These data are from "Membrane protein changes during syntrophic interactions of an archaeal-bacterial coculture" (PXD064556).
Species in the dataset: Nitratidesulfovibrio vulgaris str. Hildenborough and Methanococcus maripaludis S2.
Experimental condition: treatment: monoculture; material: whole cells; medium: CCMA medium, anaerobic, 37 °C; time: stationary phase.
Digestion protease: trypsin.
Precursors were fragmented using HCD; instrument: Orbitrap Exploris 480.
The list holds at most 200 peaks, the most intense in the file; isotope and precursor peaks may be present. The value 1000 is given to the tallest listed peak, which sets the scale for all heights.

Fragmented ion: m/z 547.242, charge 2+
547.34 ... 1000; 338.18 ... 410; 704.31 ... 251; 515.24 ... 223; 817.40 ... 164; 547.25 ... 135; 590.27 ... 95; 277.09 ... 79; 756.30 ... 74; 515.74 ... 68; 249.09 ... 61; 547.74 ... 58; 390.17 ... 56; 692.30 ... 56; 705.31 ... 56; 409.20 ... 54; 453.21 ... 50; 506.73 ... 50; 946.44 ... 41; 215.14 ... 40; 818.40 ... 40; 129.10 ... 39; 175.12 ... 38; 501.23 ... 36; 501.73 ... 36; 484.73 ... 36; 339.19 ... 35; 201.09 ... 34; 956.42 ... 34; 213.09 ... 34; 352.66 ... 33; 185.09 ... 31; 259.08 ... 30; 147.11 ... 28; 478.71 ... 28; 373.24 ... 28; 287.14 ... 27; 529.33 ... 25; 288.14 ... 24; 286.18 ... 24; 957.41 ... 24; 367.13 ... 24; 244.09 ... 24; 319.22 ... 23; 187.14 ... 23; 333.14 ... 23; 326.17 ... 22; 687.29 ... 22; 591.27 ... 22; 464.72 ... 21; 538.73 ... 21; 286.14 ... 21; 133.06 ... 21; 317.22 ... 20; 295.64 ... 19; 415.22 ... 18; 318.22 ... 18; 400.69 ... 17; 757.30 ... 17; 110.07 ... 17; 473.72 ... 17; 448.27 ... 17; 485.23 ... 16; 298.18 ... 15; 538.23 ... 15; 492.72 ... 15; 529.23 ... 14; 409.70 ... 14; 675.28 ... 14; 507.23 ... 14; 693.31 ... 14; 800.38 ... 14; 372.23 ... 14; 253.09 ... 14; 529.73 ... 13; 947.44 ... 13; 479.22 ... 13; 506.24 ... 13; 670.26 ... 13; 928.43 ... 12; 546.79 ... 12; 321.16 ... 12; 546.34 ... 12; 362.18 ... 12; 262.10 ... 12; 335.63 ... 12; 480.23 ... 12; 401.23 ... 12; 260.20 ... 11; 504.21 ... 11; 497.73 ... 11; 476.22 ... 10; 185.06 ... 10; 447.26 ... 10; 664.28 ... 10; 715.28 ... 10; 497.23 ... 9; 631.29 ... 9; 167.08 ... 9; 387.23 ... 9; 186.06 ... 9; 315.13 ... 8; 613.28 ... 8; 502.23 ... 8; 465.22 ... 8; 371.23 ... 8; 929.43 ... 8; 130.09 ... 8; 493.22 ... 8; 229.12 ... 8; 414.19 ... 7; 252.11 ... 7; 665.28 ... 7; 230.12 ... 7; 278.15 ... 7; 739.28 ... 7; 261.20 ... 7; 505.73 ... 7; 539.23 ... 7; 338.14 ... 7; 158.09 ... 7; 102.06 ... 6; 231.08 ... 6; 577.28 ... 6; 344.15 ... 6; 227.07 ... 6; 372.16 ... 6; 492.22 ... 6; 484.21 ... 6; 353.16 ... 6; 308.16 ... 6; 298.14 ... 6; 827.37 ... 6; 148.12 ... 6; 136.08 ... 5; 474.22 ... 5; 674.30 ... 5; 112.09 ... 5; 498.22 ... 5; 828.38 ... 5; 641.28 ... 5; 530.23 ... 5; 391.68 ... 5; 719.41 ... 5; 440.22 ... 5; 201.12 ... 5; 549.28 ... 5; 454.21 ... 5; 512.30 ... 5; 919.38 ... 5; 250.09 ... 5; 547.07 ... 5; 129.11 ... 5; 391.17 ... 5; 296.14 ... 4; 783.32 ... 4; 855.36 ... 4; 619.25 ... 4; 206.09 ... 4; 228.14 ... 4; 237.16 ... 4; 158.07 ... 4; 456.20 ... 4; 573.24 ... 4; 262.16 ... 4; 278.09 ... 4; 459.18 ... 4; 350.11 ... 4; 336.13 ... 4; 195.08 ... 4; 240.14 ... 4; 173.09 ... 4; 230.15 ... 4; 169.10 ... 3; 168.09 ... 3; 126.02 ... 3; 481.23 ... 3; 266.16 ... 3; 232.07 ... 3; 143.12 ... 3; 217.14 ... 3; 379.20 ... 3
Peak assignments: 175.12 is y1 +R | 338.18 is y2 +Y | 453.21 is y3 +D | 590.27 is y4 +H | 295.64 is y4^2 | 704.31 is y5 +N | 352.66 is y5^2 | 817.40 is y6 +I | 409.20 is y6^2 | 946.44 is y7 +E | 473.72 is y7^2 | 277.09 is b2 +M[+15.9949]E | 390.17 is b3 +I | 504.21 is b4 +N | 641.28 is b5 +H | 756.30 is b6 +D | 158.09 is y1-NH3 | 321.16 is y2-NH3 | 573.24 is y4-NH3 | 687.29 is y5-NH3 | 344.15 is y5-NH3^2 | 400.69 is y6-NH3^2 | 928.43 is y7-H2O | 464.72 is y7-H2O^2 | 213.09 is b2-CH4SO | 259.08 is b2-H2O | 326.17 is b3-CH4SO | 372.16 is b3-H2O | 440.22 is b4-CH4SO | 577.28 is b5-CH4SO | 692.30 is b6-CH4SO | 739.28 is b6-NH3 | 855.36 is b7-CH4SO | 249.09 is a2 | 362.18 is a3 | 476.22 is a4 | 613.28 is a5 | 515.24 is prec-CH4SO^2 | 538.23 is prec-H2O^2 | 538.73 is prec-NH3^2 | 228.14 is internal IN | 252.11 is internal NH | 253.09 is internal HD | 367.13 is internal NHD | 102.06 is imm(E) | 110.07 is imm(H) | 112.09 is imm(R-NH3) | 129.11 is imm(R) | 136.08 is imm(Y) | 250.09 is a2 isotope | 278.09 is b2 isotope | 296.14 is y4^2 isotope | 339.19 is y2 isotope | 353.16 is y5^2 isotope | 391.17 is b3 isotope | 409.70 is y6^2 isotope | 454.21 is y3 isotope | 465.22 is y7-H2O^2 isotope | 474.22 is y7^2 isotope | 515.74 is prec-CH4SO^2 isotope | 539.23 is prec-NH3^2 isotope | 591.27 is y4 isotope | 693.31 is b6-CH4SO isotope | 705.31 is y5 isotope | 757.30 is b6 isotope | 818.40 is y6 isotope | 929.43 is y7-H2O isotope | 947.44 is y7 isotope
Ranking:
- M[+15.9949]EINHDYR (0.99)
Modifications: oxidation on M1
Matched intensity: 49%
Bond coverage: 7 of 7
Measured neutral mass: 1092.469 Da